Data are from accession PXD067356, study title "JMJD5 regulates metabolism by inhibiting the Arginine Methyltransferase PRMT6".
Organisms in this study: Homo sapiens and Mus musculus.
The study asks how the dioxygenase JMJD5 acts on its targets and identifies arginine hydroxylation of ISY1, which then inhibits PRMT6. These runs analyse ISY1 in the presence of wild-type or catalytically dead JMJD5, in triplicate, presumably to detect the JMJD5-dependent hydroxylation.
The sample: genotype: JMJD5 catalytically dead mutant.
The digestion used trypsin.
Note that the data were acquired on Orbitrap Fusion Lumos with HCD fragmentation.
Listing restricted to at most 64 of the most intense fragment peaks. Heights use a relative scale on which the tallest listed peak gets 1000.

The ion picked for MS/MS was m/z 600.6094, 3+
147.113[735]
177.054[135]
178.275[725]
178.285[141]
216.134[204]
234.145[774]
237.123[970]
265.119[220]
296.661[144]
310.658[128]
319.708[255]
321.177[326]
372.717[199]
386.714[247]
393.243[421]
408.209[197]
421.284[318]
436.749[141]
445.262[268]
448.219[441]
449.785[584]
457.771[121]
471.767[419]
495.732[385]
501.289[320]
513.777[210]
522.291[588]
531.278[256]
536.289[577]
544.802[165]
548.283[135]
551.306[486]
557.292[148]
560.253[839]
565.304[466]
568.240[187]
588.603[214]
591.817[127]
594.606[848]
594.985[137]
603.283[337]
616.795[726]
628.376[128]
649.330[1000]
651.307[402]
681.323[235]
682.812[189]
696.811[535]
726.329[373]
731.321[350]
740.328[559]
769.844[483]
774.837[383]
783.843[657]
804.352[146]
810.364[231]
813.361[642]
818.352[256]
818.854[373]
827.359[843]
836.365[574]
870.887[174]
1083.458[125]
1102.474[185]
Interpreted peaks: 147.113 y1; 216.134 y2-18; 234.145 y2; 237.123 b3(2+); 310.658 b4(2+); 321.177 y3; 408.209 y4; 495.732 b8(2+); 560.253 b9(2+); 568.240 y5; 594.606 p-18(3+); 603.283 b4-17; 616.795 b10(2+); 681.323 y6; 696.811 b11(2+); 731.321 b12-18(2+); 740.328 b12(2+); 774.837 b13-18(2+); 783.843 b13(2+); 810.364 y7; 813.361 y14-18(2+); 818.352 b14-18(2+); 818.854 b14-18(2+) M+1; 827.359 b14(2+); 1083.458 y10; 1102.474 b9-17
Proposed sequence: RRC(cam)FPGSEEIC(cam)SSSK (0.99)
Calculated monoisotopic mass: 1798.8091 Da
Precursor error: -1.5 ppm
Matched intensity: 50%
Bonds covered: 10 of 14
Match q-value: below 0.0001
Protein match: Bifunctional 3'-5' exonuclease/ATP-dependent helicase WRN (WRN, Q14191)
Taxon: Homo sapiens
Neutral mass: 1798.806 Da